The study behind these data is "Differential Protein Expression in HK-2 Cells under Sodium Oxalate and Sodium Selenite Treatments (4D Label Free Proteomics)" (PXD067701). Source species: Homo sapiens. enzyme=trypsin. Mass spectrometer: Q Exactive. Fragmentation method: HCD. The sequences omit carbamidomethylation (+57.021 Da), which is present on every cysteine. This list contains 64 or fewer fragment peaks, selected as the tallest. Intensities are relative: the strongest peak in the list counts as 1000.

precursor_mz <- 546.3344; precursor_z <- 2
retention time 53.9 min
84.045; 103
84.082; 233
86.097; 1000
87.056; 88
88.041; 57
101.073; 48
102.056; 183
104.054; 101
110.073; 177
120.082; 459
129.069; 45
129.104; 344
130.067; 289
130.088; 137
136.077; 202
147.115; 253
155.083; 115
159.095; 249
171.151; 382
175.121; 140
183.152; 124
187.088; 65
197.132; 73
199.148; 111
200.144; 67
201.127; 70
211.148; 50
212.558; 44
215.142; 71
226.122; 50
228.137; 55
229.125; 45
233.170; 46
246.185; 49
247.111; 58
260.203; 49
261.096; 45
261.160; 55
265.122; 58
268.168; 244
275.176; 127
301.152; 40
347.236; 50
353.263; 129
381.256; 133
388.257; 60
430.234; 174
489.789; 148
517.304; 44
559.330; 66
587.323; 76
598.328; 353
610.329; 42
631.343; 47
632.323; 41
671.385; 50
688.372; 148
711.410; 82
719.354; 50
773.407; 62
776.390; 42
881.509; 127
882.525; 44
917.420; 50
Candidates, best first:
* LPGLLPAPADK: very high, 99%
Error: +14.3 ppm; Explained intensity: 42%; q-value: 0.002; Protein's organism: Homo sapiens; Neutral mass: 1090.654 Da
Fragment assignments:
84.045; 103 <?>
84.082; 233 <K-NH3 immonium>
86.097; 1000 <L/I immonium>
87.056; 88 <?>
88.041; 57 <D immonium>
101.073; 48 <?>
102.056; 183 <?>
104.054; 101 <?>
110.073; 177 <?>
120.082; 459 <?>
129.069; 45 <?>
129.104; 344 <y1-H2O>
130.067; 289 <?>
130.088; 137 <y1-NH3>
136.077; 202 <?>
147.115; 253 <y1>
155.083; 115 <?>
159.095; 249 <?>
171.151; 382 <?>
175.121; 140 <?>
183.152; 124 <a2>
187.088; 65 <?>
197.132; 73 <?>
199.148; 111 <?>
200.144; 67 <?>
201.127; 70 <?>
211.148; 50 <b2>
212.558; 44 <?>
215.142; 71 <?>
226.122; 50 <?>
228.137; 55 <?>
229.125; 45 <?>
233.170; 46 <?>
246.185; 49 <?>
247.111; 58 <?>
260.203; 49 <?>
261.096; 45 <?>
261.160; 55 <?>
265.122; 58 <?>
268.168; 244 <b3>
275.176; 127 <?>
301.152; 40 <?>
347.236; 50 <?>
353.263; 129 <?>
381.256; 133 <b4>
388.257; 60 <?>
430.234; 174 <y4>
489.789; 148 <y10(2+)>
517.304; 44 <?>
559.330; 66 <?>
587.323; 76 <?>
598.328; 353 <y6>
610.329; 42 <?>
631.343; 47 <?>
632.323; 41 <?>
671.385; 50 <?>
688.372; 148 <?>
711.410; 82 <y7>
719.354; 50 <?>
773.407; 62 <?>
776.390; 42 <?>
881.509; 127 <y9>
882.525; 44 <?>
917.420; 50 <?>